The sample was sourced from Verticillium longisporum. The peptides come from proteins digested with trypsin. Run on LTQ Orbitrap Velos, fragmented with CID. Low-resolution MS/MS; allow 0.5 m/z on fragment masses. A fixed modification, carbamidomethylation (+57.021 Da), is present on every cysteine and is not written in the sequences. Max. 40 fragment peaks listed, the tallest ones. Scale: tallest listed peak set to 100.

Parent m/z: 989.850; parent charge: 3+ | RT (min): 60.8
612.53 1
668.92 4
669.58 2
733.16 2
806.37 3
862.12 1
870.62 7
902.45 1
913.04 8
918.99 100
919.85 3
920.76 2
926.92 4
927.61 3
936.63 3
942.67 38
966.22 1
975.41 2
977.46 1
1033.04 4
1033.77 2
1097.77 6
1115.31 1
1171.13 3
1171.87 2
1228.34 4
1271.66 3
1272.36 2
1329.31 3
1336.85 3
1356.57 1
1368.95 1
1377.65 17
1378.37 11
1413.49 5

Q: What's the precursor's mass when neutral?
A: That works out to 2966.528 Da: (m/z − 1.00728) × 3.

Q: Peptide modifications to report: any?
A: No, nothing to report.

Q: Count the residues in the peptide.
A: 27 amino acid residues.

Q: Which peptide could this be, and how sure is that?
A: AAAPDSNFEVLLQFQPVTQSIVNHSVR (confidence 0.99)

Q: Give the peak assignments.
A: y24+++ 918.99, y25+++ 942.67, y24++ 1377.65, y15++ 870.62, y19++ 1097.77, y25++ 1413.49, y16++ 926.92, y18++ 1033.04, y21++ 1228.34, y12++ 668.92, y20++ 1171.13, y12+ 1336.85, y22++ 1271.66, y23++ 1329.31, y13++ 733.16

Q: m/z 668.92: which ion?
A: The annotation at m/z 668.92 is y12++, which stands for the last 12 residues (PVTQSIVNHSVR), charge 2+.

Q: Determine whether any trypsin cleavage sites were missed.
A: None.

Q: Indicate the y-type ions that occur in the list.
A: y12, y13, y15, y16, y18, y19, y20, y21, y22, y23, y24 and y25.

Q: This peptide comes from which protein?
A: FAD-binding PCMH-type domain-containing protein (BN1708_012412, A0A0G4L9E9), residues 1419 to 1445 (not unique: other genes encoding it, 4).